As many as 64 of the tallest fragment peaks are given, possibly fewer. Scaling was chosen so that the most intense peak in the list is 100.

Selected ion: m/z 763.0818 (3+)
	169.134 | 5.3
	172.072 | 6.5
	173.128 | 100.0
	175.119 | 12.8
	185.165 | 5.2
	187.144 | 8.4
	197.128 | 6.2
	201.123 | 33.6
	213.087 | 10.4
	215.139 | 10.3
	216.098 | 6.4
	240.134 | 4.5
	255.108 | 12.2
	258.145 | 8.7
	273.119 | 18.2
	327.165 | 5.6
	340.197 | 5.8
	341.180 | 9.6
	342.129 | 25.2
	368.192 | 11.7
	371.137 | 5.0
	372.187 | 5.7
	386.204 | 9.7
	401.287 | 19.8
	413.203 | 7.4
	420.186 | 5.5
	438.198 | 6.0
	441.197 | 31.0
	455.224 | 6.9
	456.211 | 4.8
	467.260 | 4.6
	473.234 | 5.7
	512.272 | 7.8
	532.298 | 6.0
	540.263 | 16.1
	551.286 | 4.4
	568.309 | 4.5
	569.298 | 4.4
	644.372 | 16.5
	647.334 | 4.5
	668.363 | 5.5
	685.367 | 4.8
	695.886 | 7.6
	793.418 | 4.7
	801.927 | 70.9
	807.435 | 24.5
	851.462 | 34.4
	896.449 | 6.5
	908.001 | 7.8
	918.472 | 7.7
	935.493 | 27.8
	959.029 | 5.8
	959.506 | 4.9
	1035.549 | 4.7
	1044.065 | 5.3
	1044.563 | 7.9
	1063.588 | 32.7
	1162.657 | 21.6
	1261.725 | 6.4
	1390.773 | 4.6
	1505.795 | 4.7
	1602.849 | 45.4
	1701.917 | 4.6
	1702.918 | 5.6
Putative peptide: SLGNTIVPDEVVKQYGADILR
Assignment confidence: very high
PTMs: none | Formula: C101H167N27O33 | Calculated monoisotopic mass: 2286.2220 Da | Intensity explained: 88% | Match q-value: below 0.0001 | Taxon: Ruegeria pomeroyi | Observed mass: 2286.224 Da | Order not fixed by the main ion series: S1-L2, G16-D18
Peak assignments:
  169.134 internal-VP-CO
  172.072 internal-GN
  173.128 a2
  175.119 y1
  187.144 internal-TI-CO
  197.128 internal-VP
  201.123 b2
  213.087 internal-PD
  215.139 internal-TI
  216.098 internal-NT
  240.134 b3-H2O
  255.108 internal-GNT-H2O
  258.145 b3
  273.119 internal-GNT
  342.129 internal-PDE
  372.187 b4
  386.204 internal-LGNT
  401.287 y3
  420.186 internal-QYGA
  441.197 internal-VPDE
  455.224 b5-H2O
  456.211 b5-NH3
  473.234 b5
  532.298 y9^2
  540.263 internal-PDEVV
  568.309 b6-H2O
  569.298 b6-NH3
  644.372 y6
  668.363 b7-NH3
  695.886 y12^2
  793.418 y14-NH3^2
  801.927 y14^2
  807.435 y7
  851.462 y15^2
  908.001 y16^2
  918.472 y8-NH3
  935.493 y8
  1035.549 y19-NH3^2
  1044.065 y19^2
  1044.563 y19^2 M+1
  1063.588 y9
  1162.657 y10
  1261.725 y11
  1390.773 y12
  1505.795 y13
  1602.849 y14
  1701.917 y15
  1702.918 y15 M+1

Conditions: Species listed for the study: Alteromonas macleodii and Ruegeria pomeroyi DSS-3. Sample details: strain: DSS-3; material: cells; medium: glucose + acetate. Proteins were proteolysed with trypsin. MS/MS acquired on Orbitrap Fusion.